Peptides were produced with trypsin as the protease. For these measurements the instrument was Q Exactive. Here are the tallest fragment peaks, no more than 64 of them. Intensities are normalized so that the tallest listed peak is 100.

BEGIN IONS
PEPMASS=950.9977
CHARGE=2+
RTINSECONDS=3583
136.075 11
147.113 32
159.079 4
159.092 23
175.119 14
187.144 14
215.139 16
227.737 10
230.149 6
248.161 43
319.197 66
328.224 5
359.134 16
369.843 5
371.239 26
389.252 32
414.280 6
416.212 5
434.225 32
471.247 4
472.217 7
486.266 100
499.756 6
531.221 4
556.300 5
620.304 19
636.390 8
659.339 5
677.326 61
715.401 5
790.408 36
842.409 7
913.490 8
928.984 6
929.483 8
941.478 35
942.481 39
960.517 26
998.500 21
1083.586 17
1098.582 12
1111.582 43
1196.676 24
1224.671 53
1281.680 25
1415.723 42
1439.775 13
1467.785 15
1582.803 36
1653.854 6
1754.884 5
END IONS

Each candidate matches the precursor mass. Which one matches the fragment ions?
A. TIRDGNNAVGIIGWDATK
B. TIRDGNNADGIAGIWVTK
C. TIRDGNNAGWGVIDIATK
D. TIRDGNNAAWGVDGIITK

Chosen: A (TIRDGNNAVGIIGWDATK). Per candidate, the matched b and y ions number 25 for A, 9 for B, 11 for C and 9 for D.

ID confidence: secure
Marked peaks: 486.266 = b4, 319.197 = y3, 677.326 = y6, 1224.671 = b12, 248.161 = y2, 1111.582 = b11, 1415.723 = y14, 942.481 = p-17^2+, 1582.803 = b15, 790.408 = y7, 941.478 = b9, 147.113 = y1, 434.225 = y4, 960.517 = y9, 371.239 = b3, 1281.680 = b13, 1196.676 = a12, 159.092 = imm W, 998.500 = b10, 620.304 = y5, 1083.586 = a11, 359.134 = internal GWD, 215.139 = b2, 1467.785 = b14, 187.144 = a2, 1439.775 = a14, 913.490 = a9, 472.217 = internal IGWD, 842.409 = b8, 1653.854 = b16, 230.149 = y2-18, 499.756 = b10^2+, 1754.884 = b17, 556.300 = b11^2+, 416.212 = y4-18, 471.247 = b9^2+